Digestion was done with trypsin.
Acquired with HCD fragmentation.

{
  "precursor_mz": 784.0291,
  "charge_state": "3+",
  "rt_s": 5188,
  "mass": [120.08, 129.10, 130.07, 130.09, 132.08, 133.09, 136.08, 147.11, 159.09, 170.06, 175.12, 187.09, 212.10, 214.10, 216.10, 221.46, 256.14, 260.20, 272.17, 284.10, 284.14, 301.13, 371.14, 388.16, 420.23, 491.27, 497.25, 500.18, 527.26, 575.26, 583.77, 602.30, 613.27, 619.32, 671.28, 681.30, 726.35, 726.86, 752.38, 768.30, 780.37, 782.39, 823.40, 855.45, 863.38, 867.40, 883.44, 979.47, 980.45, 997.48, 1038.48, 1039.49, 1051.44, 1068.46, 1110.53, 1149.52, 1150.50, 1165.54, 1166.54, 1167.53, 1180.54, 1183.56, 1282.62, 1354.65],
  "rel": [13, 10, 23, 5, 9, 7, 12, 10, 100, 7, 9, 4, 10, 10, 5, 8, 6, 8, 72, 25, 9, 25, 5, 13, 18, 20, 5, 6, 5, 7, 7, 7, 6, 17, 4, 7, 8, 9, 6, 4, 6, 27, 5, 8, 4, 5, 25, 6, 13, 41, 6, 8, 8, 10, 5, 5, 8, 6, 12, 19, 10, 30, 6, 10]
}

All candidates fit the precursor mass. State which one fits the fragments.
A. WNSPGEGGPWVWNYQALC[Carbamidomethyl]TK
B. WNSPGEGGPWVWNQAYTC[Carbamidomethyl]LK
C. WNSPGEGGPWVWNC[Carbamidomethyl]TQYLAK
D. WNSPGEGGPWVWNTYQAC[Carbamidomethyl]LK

WNSPGEGGPWVWNTYQAC[Carbamidomethyl]LK (D). How many b and y ions does each candidate match? 10 for A, 12 for B, 10 for C and 15 for D.

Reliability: 99%
Fragment assignments: y1-H2O+ 129.10, y1-NH3+ 130.09, imm Y 136.08, y1+ 147.11, imm W 159.09, int. GGP 212.10, int. NT 216.10, int. PW-CO 256.14, y2+ 260.20, b2-NH3+ 284.10, int. PW 284.14, b2+ 301.13, b3-NH3+ 371.14, b3+ 388.16, y3+ 420.23, y4+ 491.27, y9-NH3++ 583.77, y5-NH3+ 602.30, y5+ 619.32, b6+ 671.28, b8-NH3+ 768.30, y6+ 782.39, y7+ 883.44, y8-H2O+ 979.47, y8-NH3+ 980.45, y8+ 997.48, b10-NH3+ 1051.44, b10+ 1068.46, b11-H2O+ 1149.52, b11-NH3+ 1150.50, y9-H2O+ 1165.54, y9-NH3+ 1166.54, b11+ 1167.53, y9+ 1183.56, y10+ 1282.62